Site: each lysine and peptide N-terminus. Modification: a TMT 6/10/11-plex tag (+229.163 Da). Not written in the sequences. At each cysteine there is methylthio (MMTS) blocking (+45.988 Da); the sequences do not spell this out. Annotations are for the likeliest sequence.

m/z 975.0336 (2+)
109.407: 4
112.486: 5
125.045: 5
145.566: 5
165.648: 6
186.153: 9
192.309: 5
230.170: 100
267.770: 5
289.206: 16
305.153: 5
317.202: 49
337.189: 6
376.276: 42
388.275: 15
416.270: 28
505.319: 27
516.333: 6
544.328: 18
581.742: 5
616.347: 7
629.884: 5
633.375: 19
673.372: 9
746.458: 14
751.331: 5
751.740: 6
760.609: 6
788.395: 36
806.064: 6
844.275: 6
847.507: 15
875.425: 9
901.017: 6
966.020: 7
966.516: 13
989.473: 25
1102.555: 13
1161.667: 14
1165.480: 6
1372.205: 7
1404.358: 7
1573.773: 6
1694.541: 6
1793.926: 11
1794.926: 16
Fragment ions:
  376.276 y1 +K
  505.319 y2 +E
  633.375 y3 +Q
  746.458 y4 +L
  847.507 y5 +T
  1161.667 y8 +SNL
  317.202 b1 +S
  416.270 b2 +V
  544.328 b3 +Q
  673.372 b4 +E
  788.395 b5 +D
  875.425 b6 +S
  989.473 b7 +N
  1102.555 b8 +L
  1573.773 b12
  616.347 y3-NH3
  289.206 a1
  388.275 a2
  516.333 a3
  966.020 parent-H2O(2+)
  966.516 parent-NH3(2+)
  230.170 cleaved tag
Possible identities:
#1 SVQEDSNLTLQEK - high, 99%
Formula: C77[13C]8H143N19[15N]2O30 | Calculated mass: 1948.0519 Da | Error: +0.4 ppm | Explained intensity: 76% | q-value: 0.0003 | Protein match: Ras GTPase-activating-like protein IQGAP1 (IQGAP1, U3KM82) | Taxon: Oryctolagus cuniculus | Observed mass: 1948.053 Da

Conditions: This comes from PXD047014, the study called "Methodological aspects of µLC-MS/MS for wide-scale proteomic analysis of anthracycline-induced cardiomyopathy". organism=Oryctolagus cuniculus. Sample details: strain: New Zealand White; material: left ventricular myocardium; tmt channels: daunorubicin-treated and saline control, 3 animals each. Enzyme: trypsin. Fragmentation was carried out by HCD, with Q Exactive as the instrument.